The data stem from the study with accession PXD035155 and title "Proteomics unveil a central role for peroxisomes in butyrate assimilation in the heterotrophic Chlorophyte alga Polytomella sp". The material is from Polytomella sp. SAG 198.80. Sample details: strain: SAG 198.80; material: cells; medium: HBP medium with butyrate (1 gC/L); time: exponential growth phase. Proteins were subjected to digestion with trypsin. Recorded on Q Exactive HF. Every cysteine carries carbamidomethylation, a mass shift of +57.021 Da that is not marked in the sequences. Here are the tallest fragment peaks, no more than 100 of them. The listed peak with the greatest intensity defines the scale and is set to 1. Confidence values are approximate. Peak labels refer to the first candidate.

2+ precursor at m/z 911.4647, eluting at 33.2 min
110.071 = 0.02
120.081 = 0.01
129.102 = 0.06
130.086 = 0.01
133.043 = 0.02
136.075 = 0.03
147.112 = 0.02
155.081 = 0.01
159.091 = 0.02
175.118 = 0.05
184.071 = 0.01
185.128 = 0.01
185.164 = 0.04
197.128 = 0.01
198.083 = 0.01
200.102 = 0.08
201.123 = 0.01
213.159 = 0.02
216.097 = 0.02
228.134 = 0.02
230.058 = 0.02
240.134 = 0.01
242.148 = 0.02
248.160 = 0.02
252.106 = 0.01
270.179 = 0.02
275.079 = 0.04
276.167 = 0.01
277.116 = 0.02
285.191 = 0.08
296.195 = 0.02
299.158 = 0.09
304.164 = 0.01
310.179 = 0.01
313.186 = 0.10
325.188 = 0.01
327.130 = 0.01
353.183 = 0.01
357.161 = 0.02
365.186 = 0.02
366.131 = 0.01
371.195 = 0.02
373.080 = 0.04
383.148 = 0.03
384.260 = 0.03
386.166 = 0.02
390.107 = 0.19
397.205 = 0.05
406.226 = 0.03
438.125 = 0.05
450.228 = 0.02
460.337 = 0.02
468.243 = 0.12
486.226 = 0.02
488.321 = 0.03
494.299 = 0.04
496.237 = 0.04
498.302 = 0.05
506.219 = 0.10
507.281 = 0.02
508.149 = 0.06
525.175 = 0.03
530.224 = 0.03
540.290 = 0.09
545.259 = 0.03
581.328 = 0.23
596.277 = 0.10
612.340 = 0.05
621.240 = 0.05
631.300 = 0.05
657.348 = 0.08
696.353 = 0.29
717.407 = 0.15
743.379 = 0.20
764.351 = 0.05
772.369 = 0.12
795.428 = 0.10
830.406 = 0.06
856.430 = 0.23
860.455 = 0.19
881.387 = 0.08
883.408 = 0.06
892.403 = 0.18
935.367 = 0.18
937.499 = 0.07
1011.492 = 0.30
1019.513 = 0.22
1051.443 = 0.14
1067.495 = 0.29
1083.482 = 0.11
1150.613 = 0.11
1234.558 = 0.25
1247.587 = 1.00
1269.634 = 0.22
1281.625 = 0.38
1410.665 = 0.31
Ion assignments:
147.112  y(1)
310.179  y(2)
397.205  y(3)
468.243  y(4)
581.328  y(5)
696.353  y(6)
795.428  y(7)
1011.492  y(9)
1410.665  y(13)
200.102  b(3)
313.186  b(4)
129.102  y(1)-18
130.086  y(1)-17
450.228  y(4)-18
285.191  a(4)
242.148  internal-GAI
386.166  internal-VNGD
136.075  Imm-Y
What it could be:
1. AGAIVNGDISEVN[+0.9840]LASYK: secure, 99%
Theoretical neutral mass: 1820.9156 Da | Bond coverage: 11 of 17 | Source protein: Peroxiredoxin (PPAR00522_LOCUS22015, A0A7S0YR55) | Neutral mass: 1820.915 Da | Residues whose order the peaks leave open: A1-A3, N6-I9, S10-E11